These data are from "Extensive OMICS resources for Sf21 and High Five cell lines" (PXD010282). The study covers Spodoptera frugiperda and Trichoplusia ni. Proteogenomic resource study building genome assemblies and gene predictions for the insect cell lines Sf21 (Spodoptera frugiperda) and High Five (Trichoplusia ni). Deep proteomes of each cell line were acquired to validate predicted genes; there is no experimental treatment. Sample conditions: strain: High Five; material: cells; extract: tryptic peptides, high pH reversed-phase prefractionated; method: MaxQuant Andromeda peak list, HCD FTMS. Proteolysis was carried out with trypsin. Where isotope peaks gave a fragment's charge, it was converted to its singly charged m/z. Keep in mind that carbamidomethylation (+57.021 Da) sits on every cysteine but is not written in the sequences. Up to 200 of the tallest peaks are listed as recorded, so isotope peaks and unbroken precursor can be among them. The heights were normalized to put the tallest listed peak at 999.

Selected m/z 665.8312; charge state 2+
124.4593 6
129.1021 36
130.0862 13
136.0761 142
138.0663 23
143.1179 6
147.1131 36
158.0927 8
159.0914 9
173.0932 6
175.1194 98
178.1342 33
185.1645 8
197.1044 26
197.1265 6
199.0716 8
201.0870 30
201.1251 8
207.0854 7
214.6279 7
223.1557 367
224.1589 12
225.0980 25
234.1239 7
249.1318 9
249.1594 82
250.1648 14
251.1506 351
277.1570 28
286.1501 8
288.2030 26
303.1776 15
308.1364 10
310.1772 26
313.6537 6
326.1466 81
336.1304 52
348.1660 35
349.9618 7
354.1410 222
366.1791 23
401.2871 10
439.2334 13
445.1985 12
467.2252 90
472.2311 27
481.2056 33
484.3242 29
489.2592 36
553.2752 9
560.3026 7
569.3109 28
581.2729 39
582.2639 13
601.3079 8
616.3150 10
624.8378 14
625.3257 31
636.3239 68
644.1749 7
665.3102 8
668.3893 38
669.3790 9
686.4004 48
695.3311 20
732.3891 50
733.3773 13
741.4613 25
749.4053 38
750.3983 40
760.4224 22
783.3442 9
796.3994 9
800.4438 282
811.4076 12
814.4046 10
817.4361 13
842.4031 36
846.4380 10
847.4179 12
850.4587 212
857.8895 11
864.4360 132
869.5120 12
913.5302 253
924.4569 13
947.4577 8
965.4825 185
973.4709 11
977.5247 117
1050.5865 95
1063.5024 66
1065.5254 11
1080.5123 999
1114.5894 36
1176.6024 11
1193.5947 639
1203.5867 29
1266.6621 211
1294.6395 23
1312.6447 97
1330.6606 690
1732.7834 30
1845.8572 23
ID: HLDDTLFWGAR
Confidence in the match: secure
Chemical formula: C61H87N17O17 | Theoretical neutral mass: 1329.6466 Da | Mass error: +0.9 ppm | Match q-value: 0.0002 | From protein: Retinol dehydrogenase 13-like (LOC113492848, A0A7E5VDG4) | Protein positions: 225-235 | Precursor neutral mass: 1329.648 Da | Order not fixed by the main ion series: G9-A10
Fragment annotation: 1080.5123 -> y9 | 1330.6606 -> parent | 1193.5947 -> y10 | 223.1557 -> a2 | 251.1506 -> b2 | 850.4587 -> y7 | 965.4825 -> y8 | 175.1194 -> y1 | 636.3239 -> y5 | 732.3891 -> y6-NH3 | 749.4053 -> y6 | 489.2592 -> y4 | 842.4031 -> b7 | 348.1660 -> b6++ | 481.2056 -> b4 | 472.2311 -> y4-NH3 | 366.1791 -> b3 | 695.3311 -> b6 | 303.1776 -> y3 | 224.1589 -> a2 isotope | 814.4046 -> a7 | 159.0914 -> imm W | 286.1501 -> y3-NH3 | 158.0927 -> y1-NH3